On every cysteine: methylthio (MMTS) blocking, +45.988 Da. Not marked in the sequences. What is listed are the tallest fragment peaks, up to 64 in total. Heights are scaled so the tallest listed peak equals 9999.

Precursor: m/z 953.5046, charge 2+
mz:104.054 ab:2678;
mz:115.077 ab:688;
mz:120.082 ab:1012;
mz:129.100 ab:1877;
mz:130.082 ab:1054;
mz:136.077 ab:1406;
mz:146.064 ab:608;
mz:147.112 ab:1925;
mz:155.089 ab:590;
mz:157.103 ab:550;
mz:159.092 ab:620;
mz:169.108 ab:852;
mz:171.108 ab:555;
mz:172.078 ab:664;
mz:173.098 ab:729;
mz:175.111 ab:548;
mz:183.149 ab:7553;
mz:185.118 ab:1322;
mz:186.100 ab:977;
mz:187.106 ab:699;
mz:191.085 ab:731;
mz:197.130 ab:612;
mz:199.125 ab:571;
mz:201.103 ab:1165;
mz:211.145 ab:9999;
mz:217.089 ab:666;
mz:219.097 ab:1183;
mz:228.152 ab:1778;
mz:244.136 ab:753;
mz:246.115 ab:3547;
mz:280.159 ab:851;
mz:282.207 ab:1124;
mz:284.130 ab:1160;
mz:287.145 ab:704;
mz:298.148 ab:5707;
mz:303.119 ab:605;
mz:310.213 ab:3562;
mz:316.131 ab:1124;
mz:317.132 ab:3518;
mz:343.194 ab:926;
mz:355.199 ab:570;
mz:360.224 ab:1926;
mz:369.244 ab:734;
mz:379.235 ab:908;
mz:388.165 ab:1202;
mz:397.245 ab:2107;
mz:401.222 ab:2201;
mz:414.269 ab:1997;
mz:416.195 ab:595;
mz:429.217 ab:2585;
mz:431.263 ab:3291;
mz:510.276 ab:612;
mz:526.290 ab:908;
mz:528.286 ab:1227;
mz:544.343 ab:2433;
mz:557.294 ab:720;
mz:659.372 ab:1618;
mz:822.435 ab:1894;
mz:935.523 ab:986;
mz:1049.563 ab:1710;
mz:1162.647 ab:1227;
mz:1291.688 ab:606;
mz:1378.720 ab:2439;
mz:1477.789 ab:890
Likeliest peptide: MSPLVSELNLYDIANVK
Match probability: 99%
Modifications: none | Elemental formula: C85H140N20O27S | Calculated mass: 1904.9918 Da | Precursor mass error: +1.5 ppm | Bonds covered: 13 of 16 | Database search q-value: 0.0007 | Precursor neutral mass: 1904.995 Da | Order not fixed by the main ion series: M1-P3, N15-V16
Identified fragments: y1 (147.112), y3 (360.224), y4 (431.263), y5 (544.343), y6 (659.372), y7 (822.435), y8 (935.523), y9 (1049.563), y10 (1162.647), y11 (1291.688), y12 (1378.720), y13 (1477.789), b3 (316.131), b4 (429.217), b5 (528.286), y3-NH3 (343.194), b5-H2O (510.276), a2 (191.085), a4 (401.222), int(PLV) (310.213), int(SPLV) (397.245), int(PLVSE) (526.290), imm(M) (104.054), imm(Y) (136.077)

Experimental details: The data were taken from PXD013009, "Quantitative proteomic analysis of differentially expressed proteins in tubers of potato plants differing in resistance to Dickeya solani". The sample analysed here came from Solanum tuberosum. The proteins had been digested by trypsin. The peptides were measured on Q Exactive.